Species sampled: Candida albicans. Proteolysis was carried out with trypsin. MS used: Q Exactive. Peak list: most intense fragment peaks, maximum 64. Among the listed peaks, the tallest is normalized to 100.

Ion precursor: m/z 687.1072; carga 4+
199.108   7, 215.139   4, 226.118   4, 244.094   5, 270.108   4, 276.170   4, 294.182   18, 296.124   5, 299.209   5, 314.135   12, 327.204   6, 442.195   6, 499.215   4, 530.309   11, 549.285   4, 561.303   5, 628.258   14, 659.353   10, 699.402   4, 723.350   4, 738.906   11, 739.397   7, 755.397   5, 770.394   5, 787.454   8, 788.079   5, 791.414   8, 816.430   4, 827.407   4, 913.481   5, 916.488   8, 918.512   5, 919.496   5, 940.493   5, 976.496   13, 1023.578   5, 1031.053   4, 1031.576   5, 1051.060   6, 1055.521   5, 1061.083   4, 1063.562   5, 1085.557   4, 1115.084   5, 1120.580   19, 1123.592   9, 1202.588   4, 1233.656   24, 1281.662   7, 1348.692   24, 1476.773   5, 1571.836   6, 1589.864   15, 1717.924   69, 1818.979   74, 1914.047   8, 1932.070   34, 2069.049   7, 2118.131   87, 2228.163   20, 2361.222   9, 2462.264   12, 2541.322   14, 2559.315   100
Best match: VSPTDQGELTGALKDLGFEKEHVFK (confidence 99%)
PTMs: none
Calculated monoisotopic mass: 2744.4021 Da
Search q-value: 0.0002
Species: Candida albicans
Observed mass: 2744.400 Da
Stretches of unproven order: V1-S2, G11-A12, H22-V23, F24-K25
Ions assigned: 199.108 (internal-PT) | 215.139 (internal-LT) | 244.094 (internal-DQ) | 276.170 (y2-H2O) | 294.182 (y2) | 296.124 (internal-PTD-H2O) | 314.135 (internal-PTD) | 442.195 (internal-PTDQ) | 499.215 (internal-PTDQG) | 530.309 (y4) | 628.258 (internal-PTDQGE) | 659.353 (y5) | 738.906 (y12^2) | 787.454 (y6) | 916.488 (y7) | 1031.053 (y18^2) | 1051.060 (y19-NH3^2) | 1063.562 (y8) | 1115.084 (y20-NH3^2) | 1120.580 (y9) | 1123.592 (y20^2) | 1233.656 (y10) | 1348.692 (y11) | 1476.773 (y12) | 1571.836 (y13-H2O) | 1589.864 (y13) | 1717.924 (y15) | 1818.979 (y16) | 1914.047 (y17-H2O) | 1932.070 (y17) | 2069.049 (b20-H2O) | 2118.131 (y19) | 2228.163 (y20-H2O) | 2361.222 (y21) | 2462.264 (y22) | 2541.322 (y23-H2O) | 2559.315 (y23)